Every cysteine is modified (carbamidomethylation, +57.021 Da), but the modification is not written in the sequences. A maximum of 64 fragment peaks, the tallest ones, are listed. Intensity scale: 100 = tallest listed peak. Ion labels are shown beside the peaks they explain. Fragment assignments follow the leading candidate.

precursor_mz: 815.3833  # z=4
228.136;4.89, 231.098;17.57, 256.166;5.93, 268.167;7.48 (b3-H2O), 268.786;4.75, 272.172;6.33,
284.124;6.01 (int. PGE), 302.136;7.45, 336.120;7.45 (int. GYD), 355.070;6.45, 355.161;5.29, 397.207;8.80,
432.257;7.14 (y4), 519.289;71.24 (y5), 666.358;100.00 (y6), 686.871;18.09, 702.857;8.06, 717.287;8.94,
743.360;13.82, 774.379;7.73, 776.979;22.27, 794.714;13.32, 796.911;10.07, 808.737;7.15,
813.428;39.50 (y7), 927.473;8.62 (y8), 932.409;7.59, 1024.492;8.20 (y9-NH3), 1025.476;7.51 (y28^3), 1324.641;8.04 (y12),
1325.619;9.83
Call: ALTDAGYDIQAVFTHTDDPGENNFFSSVAR
Estimated confidence: 0.60

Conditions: Digestion was done with trypsin. Instrument: Q Exactive HF (fragmentation by HCD).